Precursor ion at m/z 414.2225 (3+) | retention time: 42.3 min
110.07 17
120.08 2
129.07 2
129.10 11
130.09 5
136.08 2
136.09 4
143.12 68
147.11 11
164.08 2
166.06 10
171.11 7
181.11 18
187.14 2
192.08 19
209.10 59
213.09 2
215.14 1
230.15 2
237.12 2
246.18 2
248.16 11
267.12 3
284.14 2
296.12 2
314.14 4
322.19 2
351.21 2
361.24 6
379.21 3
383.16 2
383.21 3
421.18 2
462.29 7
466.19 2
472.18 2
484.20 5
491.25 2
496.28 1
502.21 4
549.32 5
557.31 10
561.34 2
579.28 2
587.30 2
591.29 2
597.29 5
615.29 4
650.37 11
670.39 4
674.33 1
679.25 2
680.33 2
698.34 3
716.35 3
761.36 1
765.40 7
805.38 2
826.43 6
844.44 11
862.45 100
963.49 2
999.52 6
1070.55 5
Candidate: GLAHPDTSTLTK (0.99)
Mods: none | Molecular formula: C53H89N15O19 | Explained intensity: 78% | Backbone bonds with an ion: 10 of 11 | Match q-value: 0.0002 | Peptide ends: one end was not made by the enzyme
Annotated peaks: imm H 110.07; y1-H2O 129.10; y1-NH3 130.09; a2 143.12; y1 147.11; b2 171.11; int(AH-CO) 181.11; int(TL-CO) 187.14; int(AH) 209.10; int(PD) 213.09; int(TL) 215.14; y2-H2O 230.15; y2 248.16; int(PDT-H2O) 296.12; int(PDT) 314.14; int(LAH) 322.19; a4 351.21; y3 361.24; b4 379.21; int(AHPD) 421.18; y4 462.29; y9-H2O²⁺ 491.25; int(PDTST) 502.21; y5 549.32; b6 591.29; int(PDTSTL) 615.29; y6 650.37; b7-H2O 674.33; b8-H2O 761.36; y7 765.40; y8-H2O 844.44; y8 862.45; y9 999.52; y10 1070.55

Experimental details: Digested with trypsin. The data come from Orbitrap Exploris 480.